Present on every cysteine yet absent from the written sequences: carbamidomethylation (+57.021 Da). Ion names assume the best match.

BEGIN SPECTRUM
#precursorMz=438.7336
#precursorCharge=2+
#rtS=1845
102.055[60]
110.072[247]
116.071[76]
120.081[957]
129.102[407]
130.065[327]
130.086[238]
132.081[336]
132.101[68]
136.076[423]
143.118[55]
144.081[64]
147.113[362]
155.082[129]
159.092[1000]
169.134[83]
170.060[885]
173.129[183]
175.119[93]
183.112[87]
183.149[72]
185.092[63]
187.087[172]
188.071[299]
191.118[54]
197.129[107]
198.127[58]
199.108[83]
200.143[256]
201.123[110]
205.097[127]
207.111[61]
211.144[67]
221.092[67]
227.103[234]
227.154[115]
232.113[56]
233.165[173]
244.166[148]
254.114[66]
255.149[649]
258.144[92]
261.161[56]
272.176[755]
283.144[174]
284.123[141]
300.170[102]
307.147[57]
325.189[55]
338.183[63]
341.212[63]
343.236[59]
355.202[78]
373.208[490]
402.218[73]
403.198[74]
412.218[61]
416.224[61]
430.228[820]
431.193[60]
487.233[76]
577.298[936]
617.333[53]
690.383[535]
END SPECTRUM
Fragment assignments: 147.113 [y1 +K], 373.208 [y3 +PE], 430.228 [y4 +G], 577.298 [y5 +F], 690.383 [y6 +L], 300.170 [b2 +WL], 129.102 [y1-H2O], 130.086 [y1-NH3], 258.144 [y2-H2O], 355.202 [y3-H2O], 412.218 [y4-H2O], 272.176 [a2], 155.082 [internal GP], 199.108 [internal PE-CO], 205.097 [internal FG], 227.103 [internal PE], 233.165 [internal LF-CO], 261.161 [internal LF], 284.123 [internal GPE], 431.193 [internal FGPE], 102.055 [immonium E], 120.081 [immonium F], 159.092 [immonium W]
Putative peptide: WLFGPEK 0.99
Modified residues: none | Elemental formula: C44H61N9O10 | Monoisotopic mass: 875.4541 Da | Intensity explained: 56% | Organism: Saccharomyces cerevisiae | Measured neutral mass: 875.453 Da | Cleavage: one end was not made by the enzyme | Order taken from the database: P5-E6

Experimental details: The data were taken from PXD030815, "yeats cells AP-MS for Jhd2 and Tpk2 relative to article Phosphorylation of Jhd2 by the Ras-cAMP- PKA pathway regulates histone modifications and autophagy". This one is from Saccharomyces cerevisiae. Protein digestion was performed with trypsin. Instrument: Q Exactive HF (fragmentation by HCD).